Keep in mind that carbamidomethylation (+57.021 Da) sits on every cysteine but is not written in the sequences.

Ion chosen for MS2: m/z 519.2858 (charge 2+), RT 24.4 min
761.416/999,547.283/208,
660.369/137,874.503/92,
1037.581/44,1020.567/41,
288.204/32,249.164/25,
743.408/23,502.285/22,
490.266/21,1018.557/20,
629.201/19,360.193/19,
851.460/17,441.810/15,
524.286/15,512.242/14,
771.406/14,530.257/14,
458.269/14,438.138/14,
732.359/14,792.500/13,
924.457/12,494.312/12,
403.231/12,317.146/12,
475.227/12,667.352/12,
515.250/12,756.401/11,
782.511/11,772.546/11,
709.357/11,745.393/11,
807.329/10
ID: YITLGSDLR
Estimated probability: 0.65
Alternatives: YITLGSDIR, 0.35
The I/L forms fit the peaks equally well.
Annotated peaks for the leading candidate:
| m/z | ion |
|---|---|
| 288.204 | y2 |
| 403.231 | y3 |
| 490.266 | y4 |
| 547.283 | y5 |
| 660.369 | y6 |
| 761.416 | y7 |
| 874.503 | y8 |
| 530.257 | y5-NH3 |
| 743.408 | y7-H2O |
| 360.193 | b3-H2O |
| 732.359 | b7-H2O |
| 249.164 | a2 |

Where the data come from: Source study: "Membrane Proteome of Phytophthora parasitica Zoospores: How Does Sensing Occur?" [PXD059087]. Organism: Phytophthora nicotianae. Enzyme used for proteolysis: trypsin. MS used: timsTOF Pro.